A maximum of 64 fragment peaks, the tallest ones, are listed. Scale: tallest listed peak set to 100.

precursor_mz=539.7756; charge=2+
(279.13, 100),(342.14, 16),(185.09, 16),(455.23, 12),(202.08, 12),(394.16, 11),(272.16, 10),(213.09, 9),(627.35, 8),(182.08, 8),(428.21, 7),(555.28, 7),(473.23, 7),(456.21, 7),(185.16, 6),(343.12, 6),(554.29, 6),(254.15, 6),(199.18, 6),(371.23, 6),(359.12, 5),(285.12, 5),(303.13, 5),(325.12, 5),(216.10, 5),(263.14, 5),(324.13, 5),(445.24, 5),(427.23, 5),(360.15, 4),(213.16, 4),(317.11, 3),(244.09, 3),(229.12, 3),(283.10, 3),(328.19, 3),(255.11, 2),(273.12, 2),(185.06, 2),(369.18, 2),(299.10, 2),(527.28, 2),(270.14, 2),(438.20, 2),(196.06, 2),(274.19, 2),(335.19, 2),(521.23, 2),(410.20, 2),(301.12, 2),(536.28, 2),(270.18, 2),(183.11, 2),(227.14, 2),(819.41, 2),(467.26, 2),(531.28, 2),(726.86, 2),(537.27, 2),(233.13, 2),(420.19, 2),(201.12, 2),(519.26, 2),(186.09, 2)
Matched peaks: [(182.08, "y1 +Y"), (279.13, "y2 +P"), (394.16, "y3 +D"), (202.08, "b2 +SN"), (303.13, "b3 +T"), (360.15, "b4 +G"), (473.23, "b5 +L"), (185.06, "b2-NH3"), (285.12, "b3-H2O"), (342.14, "b4-H2O"), (343.12, "b4-NH3"), (455.23, "b5-H2O"), (456.21, "b5-NH3"), (554.29, "b6-H2O"), (555.28, "b6-NH3"), (445.24, "a5"), (185.09, "int(DP-CO)"), (185.16, "int(LV-CO)"), (201.12, "int(LD-CO)"), (213.09, "int(DP)"), (213.16, "int(LV)"), (216.10, "int(NT)"), (229.12, "int(LD)"), (254.15, "int(TGL-H2O)"), (255.11, "int(NTG-H2O)"), (270.18, "int(GLV)"), (272.16, "int(TGL)"), (273.12, "int(NTG)"), (328.19, "int(VLD)"), (371.23, "int(TGLV)")]
Putative peptide: SNTGLVLDPY, probability 50%; SNTGLVIDPY, probability 50%
These differ only by I and L, which have the same mass.

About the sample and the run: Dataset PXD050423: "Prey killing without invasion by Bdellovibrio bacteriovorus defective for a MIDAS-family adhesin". Experimental condition: organism: Escherichia coli prey with Bdellovibrio bacteriovorus predator; strain: B. bacteriovorus HD100 Δbd0875 on E. coli S17-1; material: empty bdelloplasts enriched by Percoll gradient; genotype: predator deletion of bd0875 (MIDAS adhesin). For digestion, trypsin was used. The peptide ions were fragmented by HCD; the mass spectrometer was Q Exactive.